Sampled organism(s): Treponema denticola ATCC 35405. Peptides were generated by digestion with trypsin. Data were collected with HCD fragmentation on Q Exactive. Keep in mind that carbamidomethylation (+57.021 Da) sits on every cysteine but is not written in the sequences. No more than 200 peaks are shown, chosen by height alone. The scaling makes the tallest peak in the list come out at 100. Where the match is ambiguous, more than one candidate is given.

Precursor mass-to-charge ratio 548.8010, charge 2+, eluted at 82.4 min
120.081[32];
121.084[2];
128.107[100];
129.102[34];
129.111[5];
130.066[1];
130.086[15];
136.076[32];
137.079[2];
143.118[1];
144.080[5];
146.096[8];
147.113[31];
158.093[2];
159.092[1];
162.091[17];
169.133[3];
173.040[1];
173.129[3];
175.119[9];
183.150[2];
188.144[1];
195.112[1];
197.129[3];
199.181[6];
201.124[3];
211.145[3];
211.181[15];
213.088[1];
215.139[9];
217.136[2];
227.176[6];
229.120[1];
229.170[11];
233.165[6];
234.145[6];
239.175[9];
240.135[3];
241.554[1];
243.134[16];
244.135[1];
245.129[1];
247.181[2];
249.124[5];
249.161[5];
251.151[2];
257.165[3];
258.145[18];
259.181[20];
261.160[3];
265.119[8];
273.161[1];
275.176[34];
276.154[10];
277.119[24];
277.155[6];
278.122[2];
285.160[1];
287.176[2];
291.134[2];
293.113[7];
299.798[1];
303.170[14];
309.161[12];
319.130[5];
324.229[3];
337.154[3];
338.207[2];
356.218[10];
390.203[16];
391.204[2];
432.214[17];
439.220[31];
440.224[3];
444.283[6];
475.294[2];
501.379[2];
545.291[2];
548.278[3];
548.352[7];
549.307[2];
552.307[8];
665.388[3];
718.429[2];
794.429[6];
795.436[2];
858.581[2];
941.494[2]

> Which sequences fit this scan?
[Acetyl]-IFELIYEK
Assignment confidence: 90%

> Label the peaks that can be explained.
imm F 120.081
imm F iso1 121.084
a(1) 128.107
y(1)-H2O 129.102
a(1) iso1 129.111
y(1)-NH3 130.086
imm Y 136.076
imm Y iso1 137.079
y(1) 147.113
LI-CO internal 199.181
EL-CO internal 215.139
LI internal 227.176
EL internal 243.134
EL internal iso1 244.135
FE-CO internal 249.124
IY-CO internal 249.161
y(2)-H2O 258.145
YE-CO internal 265.119
a(2) 275.176
y(2) 276.154
FE internal 277.119
IY internal 277.155
FE internal iso1 278.122
b(2)-H2O 285.160
YE internal 293.113
b(2) 303.170
ELI-H2O internal 338.207
ELI internal 356.218
FEL internal 390.203
FEL internal iso1 391.204
b(3) 432.214
y(3) 439.220
y(3) iso1 440.224
b(4) 545.291
y(4) 552.307
y(5) 665.388
y(6) 794.429
y(6) iso1 795.436
y(7) 941.494

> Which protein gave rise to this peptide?
DHH superfamily protein (TDE_2122, Q73KU5), residues 26 to 33.

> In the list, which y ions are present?
y1, y2, y3, y4, y5, y6 and y7.

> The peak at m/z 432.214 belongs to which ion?
m/z 432.214 is labelled b(3), which refers to the first 3 residues (IFE), charge 1+.

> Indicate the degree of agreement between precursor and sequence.
By calculation the m/z is 548.7999, which means an error of +2.0 ppm.